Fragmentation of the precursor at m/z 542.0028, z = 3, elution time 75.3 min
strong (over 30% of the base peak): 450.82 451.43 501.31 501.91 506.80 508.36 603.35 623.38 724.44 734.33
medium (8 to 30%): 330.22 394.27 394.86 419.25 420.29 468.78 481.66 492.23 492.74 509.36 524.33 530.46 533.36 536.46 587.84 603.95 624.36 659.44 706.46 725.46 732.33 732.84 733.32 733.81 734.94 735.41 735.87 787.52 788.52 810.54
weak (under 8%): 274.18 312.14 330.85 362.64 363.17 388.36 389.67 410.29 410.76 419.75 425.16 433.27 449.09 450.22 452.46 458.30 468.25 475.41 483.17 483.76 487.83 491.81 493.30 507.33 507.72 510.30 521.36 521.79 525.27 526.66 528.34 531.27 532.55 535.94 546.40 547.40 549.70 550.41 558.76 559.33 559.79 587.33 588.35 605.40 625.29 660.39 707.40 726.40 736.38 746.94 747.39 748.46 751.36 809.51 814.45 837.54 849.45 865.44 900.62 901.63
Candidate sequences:
1. [TMTpro]-GLALQITDGK[TMTpro] (99%)
Formula: C60[13C]14H128N14[15N]4O21 | Backbone bonds with an ion: 8 of 9 | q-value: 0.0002 | Observed mass: 1622.987 Da | Residues the ladder does not order: G1-L2
Explained peaks:
mz,ion
451.43,y1
508.36,y2
623.38,y3
724.44,y4
837.54,y5
419.25,y5^2
475.41,b2
546.40,b3
659.44,b4
787.52,b5
394.27,b5^2
900.62,b6
450.82,b6^2
501.31,b7^2
587.84,b9^2
605.40,y3-18
706.46,y4-18
528.34,b3-18
452.46,y1 iso1
509.36,y2 iso1
624.36,y3 iso1
660.39,b4 iso1
725.46,y4 iso1

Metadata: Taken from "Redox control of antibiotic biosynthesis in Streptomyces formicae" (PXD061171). Material from Streptomyces formicae was analysed. Biomass from SFM agar (5 days, cellophane) lysed in SDS, chloroform/methanol precipitation, trypsin digestion in SDC, TMT16plex labelling, pooled, high-pH reversed-phase fractionation, LC-MS/MS on Orbitrap Eclipse. Experimental condition: material: whole-cell biomass; medium: SFM agar; time: 5 days growth. Enzyme used for proteolysis: trypsin. The measurements used Orbitrap Eclipse as the mass spectrometer and CID for fragmentation. Low-resolution MS/MS; allow 0.5 m/z on fragment masses.